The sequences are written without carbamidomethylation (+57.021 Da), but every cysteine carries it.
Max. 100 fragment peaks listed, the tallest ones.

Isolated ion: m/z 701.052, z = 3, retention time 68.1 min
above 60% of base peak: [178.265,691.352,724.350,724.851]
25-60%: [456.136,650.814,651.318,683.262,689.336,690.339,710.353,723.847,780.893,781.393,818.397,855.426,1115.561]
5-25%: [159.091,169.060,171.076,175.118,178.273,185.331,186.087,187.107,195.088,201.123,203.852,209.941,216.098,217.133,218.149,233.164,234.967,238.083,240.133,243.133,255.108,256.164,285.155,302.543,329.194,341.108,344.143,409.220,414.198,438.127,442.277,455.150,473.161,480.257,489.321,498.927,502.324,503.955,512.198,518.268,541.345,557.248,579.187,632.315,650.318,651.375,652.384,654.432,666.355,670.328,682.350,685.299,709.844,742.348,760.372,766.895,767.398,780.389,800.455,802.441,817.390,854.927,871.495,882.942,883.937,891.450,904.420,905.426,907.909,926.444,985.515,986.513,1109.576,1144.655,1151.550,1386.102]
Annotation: y1 +R (175.12), y3 +GP (329.19), y4 +L (442.28), y5 +V (541.35), y6 +L (654.43), b15++ (780.89), b15++ isotope (781.39)
First choice: YGSSLLHTYAGPSLLVLGPR
Confidence: fairly confident, 90%
PTMs: none
Elemental formula: C97H153N25O27
Calculated monoisotopic mass: 2100.1368 Da
Share of listed intensity explained: 10%
Bonds covered: 5 of 19
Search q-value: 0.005
From protein: Unconventional myosin-XVIIIa (MYO18A, A0A8I5N1P0)
Position in protein: 397-416
Neutral mass: 2100.134 Da
Probably mixed in: SGAFGHLFRPDNFIFGQSGAGNNWAK [z=4] - b3 (216.10), y2 (218.15), y4 (518.27), b6 (557.25), y5 (632.32), b7 (670.33), y6 (689.34), y7 (760.37), y8 (817.39), y9 (904.42)

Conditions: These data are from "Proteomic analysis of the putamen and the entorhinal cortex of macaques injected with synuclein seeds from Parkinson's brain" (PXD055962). Conditions of this sample: organism: Papio (baboon). Protein cleavage by trypsin. Instrument: Orbitrap Fusion Lumos, HCD.